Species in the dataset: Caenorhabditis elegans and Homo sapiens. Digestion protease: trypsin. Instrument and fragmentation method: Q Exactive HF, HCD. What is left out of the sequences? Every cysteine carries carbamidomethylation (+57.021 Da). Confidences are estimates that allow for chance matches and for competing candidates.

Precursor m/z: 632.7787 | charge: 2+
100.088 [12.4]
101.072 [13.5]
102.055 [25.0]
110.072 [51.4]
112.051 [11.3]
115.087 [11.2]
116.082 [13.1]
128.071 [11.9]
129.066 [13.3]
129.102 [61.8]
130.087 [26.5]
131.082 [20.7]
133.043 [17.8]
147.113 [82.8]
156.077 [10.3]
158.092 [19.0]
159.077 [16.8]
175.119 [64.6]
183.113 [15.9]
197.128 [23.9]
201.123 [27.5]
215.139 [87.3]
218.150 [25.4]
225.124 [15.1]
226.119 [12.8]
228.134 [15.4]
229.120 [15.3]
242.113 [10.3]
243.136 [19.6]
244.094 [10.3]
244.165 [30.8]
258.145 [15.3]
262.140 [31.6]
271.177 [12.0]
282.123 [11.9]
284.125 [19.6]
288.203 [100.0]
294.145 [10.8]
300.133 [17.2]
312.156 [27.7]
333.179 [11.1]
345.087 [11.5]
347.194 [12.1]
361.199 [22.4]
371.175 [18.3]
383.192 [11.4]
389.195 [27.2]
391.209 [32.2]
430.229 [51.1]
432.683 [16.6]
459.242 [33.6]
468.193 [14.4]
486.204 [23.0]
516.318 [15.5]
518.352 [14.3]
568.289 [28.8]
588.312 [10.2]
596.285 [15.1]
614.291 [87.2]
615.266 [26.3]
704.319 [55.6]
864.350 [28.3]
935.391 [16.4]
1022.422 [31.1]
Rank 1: ELSACGGNEEAK 0.99
Mods: only the fixed ones
Calculated mass: 1263.5401 Da
Precursor error: +2.1 ppm
Cleavages seen: 7 of 11
Protein match: Cullin-associated NEDD8-dissociated protein 1 (cand-1, G5ED41)
Organism: Caenorhabditis elegans
Order not shown by the fragments: E1-L2, G6-E9
Ions assigned:
102.06 → a1
129.10 → y1-H2O
130.09 → y1-NH3
133.04 → Imm-C(cam)
147.11 → y1
201.12 → y2-NH3
215.14 → a2
218.15 → y2
225.12 → b2-H2O
243.14 → b2
312.16 → b3-H2O
347.19 → y3
383.19 → b4-H2O
432.68 → y8²⁺
468.19 → y9²⁺
704.32 → y7
864.35 → y8
935.39 → y9
1022.42 → y10